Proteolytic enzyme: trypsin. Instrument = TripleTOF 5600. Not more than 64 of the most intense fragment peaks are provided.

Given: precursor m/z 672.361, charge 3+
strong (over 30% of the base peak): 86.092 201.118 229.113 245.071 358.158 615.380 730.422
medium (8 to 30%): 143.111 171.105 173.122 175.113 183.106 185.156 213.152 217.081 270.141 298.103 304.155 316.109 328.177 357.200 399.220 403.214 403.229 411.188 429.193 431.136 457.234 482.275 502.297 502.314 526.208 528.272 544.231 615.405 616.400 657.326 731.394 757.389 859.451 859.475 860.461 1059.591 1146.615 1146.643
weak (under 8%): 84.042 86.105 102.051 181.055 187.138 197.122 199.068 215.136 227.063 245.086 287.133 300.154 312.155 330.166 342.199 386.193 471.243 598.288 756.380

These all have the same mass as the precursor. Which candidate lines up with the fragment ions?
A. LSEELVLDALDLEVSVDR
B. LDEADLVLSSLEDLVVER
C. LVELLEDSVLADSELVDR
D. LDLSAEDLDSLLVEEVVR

B; LDEADLVLSSLEDLVVER. Series b and y, matched ions: 1 for A, 10 for B, 2 for C and 3 for D.

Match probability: 99%
Assignments: 287.133 (y2-NH3), 300.154 (ADL internal), 330.166 (a3), 357.200 (y6-NH3++), 358.158 (b3), 403.229 (y3), 411.188 (b4-H2O), 429.193 (b4), 471.243 (LEDL internal), 502.297 (y4), 526.208 (b5-H2O), 544.231 (b5), 615.380 (y5), 730.422 (y6), 756.380 (b7), 859.451 (y7), 1146.615 (y10)